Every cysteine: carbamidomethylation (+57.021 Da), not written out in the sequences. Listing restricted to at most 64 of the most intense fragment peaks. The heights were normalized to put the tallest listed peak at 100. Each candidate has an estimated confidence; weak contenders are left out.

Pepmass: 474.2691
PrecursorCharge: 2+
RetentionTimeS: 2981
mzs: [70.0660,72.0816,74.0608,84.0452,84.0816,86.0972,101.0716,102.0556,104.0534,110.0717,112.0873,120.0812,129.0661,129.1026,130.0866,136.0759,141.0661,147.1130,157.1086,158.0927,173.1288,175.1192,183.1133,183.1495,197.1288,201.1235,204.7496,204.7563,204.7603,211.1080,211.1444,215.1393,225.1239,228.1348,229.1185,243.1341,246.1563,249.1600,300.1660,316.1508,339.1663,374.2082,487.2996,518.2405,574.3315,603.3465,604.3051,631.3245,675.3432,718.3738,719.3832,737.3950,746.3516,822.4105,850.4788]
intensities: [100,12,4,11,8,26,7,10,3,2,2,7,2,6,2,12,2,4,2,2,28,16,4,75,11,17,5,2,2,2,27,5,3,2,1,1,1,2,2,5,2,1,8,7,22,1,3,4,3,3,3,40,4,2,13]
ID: PLYSGLAAR, probability 99%
Monoisotopic mass: 946.5236 Da | Precursor mass error: +0.0 ppm | Bonds covered: 6 of 8 | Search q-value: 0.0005 | Neutral mass: 946.524 Da | Order not fixed by the main ion series: G5-A7
What each peak is: 175.1192 is y1 +R, 246.1563 is y2 +A, 487.2996 is y5 +GLA, 574.3315 is y6 +S, 737.3950 is y7 +Y, 850.4788 is y8 +L, 211.1444 is b2 +PL, 374.2082 is b3 +Y, 157.1086 is y1-H2O, 158.0927 is y1-NH3, 300.1660 is y3-NH3, 719.3832 is y7-H2O, 183.1495 is a2, 70.0660 is imm. P, 86.0972 is imm. L/I, 112.0873 is imm. R-NH3, 136.0759 is imm. Y

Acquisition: Cleavage enzyme: trypsin. Mass spectrometer: Q Exactive.